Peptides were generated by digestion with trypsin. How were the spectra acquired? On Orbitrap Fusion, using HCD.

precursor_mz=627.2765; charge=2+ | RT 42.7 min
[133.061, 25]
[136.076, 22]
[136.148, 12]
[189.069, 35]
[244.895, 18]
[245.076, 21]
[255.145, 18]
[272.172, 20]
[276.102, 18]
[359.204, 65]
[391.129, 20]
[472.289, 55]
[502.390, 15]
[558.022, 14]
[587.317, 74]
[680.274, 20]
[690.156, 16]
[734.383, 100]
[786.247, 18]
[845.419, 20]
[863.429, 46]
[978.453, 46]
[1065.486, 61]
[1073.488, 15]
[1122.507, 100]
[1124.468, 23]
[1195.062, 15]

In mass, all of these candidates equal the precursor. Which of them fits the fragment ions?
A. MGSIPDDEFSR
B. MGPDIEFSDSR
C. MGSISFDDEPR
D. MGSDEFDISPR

D

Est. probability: 0.99
Peak assignments: b2 (189.07); int(DE) (245.08); y2-NH3 (255.15); y2 (272.17); b3 (276.10); y3 (359.20); b4 (391.13); y4 (472.29); y5 (587.32); y6 (734.38); y7-H2O (845.42); y7 (863.43); y8 (978.45); y9 (1065.49); y10 (1122.51)